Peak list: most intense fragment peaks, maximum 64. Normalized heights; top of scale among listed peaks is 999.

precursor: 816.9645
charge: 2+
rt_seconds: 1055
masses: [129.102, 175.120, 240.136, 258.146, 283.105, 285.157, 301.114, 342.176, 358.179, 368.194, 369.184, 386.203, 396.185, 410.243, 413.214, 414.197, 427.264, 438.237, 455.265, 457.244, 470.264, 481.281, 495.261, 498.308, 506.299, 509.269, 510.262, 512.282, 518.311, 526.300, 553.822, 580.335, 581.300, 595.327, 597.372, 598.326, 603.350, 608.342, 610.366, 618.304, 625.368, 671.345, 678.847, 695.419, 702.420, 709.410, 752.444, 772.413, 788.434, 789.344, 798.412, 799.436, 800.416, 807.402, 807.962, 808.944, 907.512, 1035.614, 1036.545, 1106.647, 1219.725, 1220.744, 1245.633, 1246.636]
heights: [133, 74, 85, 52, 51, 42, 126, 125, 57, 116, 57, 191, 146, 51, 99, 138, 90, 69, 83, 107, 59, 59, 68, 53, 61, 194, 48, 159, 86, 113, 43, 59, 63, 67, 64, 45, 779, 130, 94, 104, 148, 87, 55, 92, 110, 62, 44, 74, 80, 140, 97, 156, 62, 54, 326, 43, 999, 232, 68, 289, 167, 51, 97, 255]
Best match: ENGLLAKPTHGNIIR [very high, 99%]
PTMs: none
Calculated mass: 1631.9107 Da
Precursor error: +2.3 ppm
Share of listed intensity explained: 45%
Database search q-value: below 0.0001
Species: Cellulophaga lytica
Precursor neutral mass: 1631.914 Da
Peak assignments:
m/z 175.120: y1+
m/z 283.105: b3-H2O+
m/z 285.157: int. NGL
m/z 301.114: b3+
m/z 386.203: a4+
m/z 396.185: b4-H2O+
m/z 414.197: b4+
m/z 498.308: y4-NH3+
m/z 509.269: b5-H2O+
m/z 510.262: b5-NH3+
m/z 518.311: y9++
m/z 553.822: y10++
m/z 581.300: b6-NH3+
m/z 598.326: b6+
m/z 610.366: y11++
m/z 695.419: y13++
m/z 709.410: y6+
m/z 752.444: y14++
m/z 807.962: precursor-H2O++
m/z 907.512: y8+
m/z 1035.614: y9+
m/z 1106.647: y10+
m/z 1219.725: y11+

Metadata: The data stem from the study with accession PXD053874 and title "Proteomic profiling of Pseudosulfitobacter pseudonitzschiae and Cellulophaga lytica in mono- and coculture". The study's record names Cellulophaga lytica and Pseudosulfitobacter pseudonitzschiae. The sample: material: cells from agar colonies; medium: RMAR agar (1.2% agar). Digest: trypsin. Acquired on Orbitrap Exploris 480 with HCD.